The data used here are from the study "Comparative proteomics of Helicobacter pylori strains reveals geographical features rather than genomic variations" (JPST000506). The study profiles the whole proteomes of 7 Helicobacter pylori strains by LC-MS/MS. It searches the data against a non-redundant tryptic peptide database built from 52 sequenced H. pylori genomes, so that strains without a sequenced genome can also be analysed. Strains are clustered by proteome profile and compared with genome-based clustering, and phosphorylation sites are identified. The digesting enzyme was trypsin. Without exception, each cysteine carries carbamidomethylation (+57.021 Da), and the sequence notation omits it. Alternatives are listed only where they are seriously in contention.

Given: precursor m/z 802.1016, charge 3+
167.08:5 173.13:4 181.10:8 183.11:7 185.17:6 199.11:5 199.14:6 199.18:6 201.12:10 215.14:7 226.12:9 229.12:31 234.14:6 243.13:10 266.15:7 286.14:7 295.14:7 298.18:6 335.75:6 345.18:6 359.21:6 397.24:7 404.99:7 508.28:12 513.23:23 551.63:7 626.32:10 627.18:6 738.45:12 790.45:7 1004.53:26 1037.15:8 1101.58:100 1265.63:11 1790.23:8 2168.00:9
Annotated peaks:
y11	1101.58
b2	229.12
y10	1004.53
internal-PGASAE	513.23
b7	738.45
internal-EI	243.13
a2	201.12
internal-PGA	226.12
internal-PT-H2O	181.10
internal-PTVV	397.24
internal-EI-CO	215.14
y2	234.14
y3-H2O	345.18
internal-PTV	298.18
internal-VV	199.14
internal-PT	199.11
Plausible peptides:
1) IDLPTVVVTTTYPGASAEIIESK: 0.60
2) none of these: 0.40
Precursor neutral mass: 2403.283 Da